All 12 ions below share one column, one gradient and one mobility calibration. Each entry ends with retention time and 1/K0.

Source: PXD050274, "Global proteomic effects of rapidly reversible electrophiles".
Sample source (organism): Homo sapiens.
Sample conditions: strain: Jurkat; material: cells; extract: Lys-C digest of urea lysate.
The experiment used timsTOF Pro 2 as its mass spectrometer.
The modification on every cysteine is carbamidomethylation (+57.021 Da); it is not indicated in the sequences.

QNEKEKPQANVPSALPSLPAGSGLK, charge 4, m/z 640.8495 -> 1/K0 0.927, RT 30.4 min
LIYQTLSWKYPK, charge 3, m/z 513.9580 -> 1/K0 0.803, RT 34.6 min
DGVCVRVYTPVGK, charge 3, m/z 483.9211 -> 1/K0 0.729, RT 27.8 min
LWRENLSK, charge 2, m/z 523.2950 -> 1/K0 0.821, RT 21.6 min
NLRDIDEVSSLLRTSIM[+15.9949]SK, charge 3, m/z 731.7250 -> 1/K0 0.975, RT 39.6 min
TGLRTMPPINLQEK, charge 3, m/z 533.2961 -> 1/K0 0.765, RT 30.4 min
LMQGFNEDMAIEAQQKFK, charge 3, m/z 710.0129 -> 1/K0 0.944, RT 35.1 min
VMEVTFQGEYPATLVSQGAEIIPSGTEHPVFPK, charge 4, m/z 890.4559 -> 1/K0 1.061, RT 44.8 min
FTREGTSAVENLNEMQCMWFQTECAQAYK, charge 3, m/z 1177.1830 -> 1/K0 1.054, RT 41.7 min
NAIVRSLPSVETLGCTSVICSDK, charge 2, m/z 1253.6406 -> 1/K0 1.254, RT 36.3 min
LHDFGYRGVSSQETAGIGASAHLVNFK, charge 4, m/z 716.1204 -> 1/K0 0.973, RT 32.3 min
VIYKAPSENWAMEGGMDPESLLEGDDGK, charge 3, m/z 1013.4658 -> 1/K0 0.984, RT 41.6 min